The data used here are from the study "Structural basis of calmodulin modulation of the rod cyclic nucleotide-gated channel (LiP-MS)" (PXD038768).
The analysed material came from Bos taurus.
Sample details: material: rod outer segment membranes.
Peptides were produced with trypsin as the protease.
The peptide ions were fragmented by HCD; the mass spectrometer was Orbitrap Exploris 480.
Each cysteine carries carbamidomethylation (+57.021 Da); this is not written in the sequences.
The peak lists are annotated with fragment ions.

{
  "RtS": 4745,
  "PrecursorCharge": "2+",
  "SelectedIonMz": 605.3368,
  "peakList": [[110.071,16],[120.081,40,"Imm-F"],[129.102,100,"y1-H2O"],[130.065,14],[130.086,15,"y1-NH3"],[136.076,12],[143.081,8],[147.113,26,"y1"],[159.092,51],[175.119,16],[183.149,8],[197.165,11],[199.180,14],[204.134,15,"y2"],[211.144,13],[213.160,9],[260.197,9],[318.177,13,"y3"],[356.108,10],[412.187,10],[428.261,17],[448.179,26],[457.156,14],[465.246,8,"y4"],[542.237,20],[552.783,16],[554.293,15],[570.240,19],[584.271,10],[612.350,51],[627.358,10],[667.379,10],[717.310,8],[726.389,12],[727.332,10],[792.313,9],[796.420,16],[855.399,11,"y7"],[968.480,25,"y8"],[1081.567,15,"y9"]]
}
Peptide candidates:
#1 KLLQDFFNGK - secure, 99%
Mods: none
Monoisotopic mass: 1208.6554 Da
Mass error: +3.0 ppm
Intensity explained: 37%
Cleavages seen: 7 of 9
Measured neutral mass: 1208.659 Da